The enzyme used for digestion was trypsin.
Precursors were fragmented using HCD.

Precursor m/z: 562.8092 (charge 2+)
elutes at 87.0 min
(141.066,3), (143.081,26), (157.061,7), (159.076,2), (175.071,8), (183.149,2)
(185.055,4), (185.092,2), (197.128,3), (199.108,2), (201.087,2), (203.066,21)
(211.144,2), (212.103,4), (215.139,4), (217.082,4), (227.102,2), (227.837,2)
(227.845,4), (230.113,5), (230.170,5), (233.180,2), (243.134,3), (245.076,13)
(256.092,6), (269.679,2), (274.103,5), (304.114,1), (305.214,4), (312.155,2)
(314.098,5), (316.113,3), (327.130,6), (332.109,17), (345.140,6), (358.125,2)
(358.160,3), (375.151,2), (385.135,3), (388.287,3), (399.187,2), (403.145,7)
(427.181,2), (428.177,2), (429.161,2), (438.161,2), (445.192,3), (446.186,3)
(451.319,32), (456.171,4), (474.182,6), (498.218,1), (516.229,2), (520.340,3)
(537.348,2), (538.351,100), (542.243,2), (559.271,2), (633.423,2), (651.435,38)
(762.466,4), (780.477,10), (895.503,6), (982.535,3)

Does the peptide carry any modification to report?
Yes, modified as follows: a TMTpro tag on K8.

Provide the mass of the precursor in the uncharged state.
The value is 1123.604 Da, the product of (m/z − 1.00728) and 2.

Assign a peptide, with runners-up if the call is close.
AASDELSK(+304.21) (prob. 0.99)

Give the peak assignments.
141.066: int AS-H2O | 143.081: b2 | 159.076: int AS | 175.071: int SD-CO | 185.055: int SD-H2O | 203.066: int SD | 212.103: b3-H2O | 215.139: int EL-CO | 217.082: int DE-CO | 230.113: b3 | 243.134: int EL | 245.076: int DE | 256.092: int ASD-H2O | 274.103: int ASD | 305.214: cleaved tag | 314.098: int SDE-H2O | 327.130: b4-H2O | 332.109: int SDE | 345.140: b4 | 358.160: int DEL | 403.145: int ASDE | 445.192: int SDEL | 446.186: a5 | 451.319: y1 | 456.171: b5-H2O | 474.182: b5 | 520.340: y2-H2O | 538.351: y2 | 633.423: y3-H2O | 651.435: y3 | 762.466: y4-H2O | 780.477: y4 | 895.503: y5 | 982.535: y6

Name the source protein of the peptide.
Vinculin (VCL, P18206), residues 785 to 792.

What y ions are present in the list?
y1, y2, y3, y4, y5 and y6.

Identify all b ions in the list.
b2, b3, b4 and b5.

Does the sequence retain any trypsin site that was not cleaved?
No missed cleavages.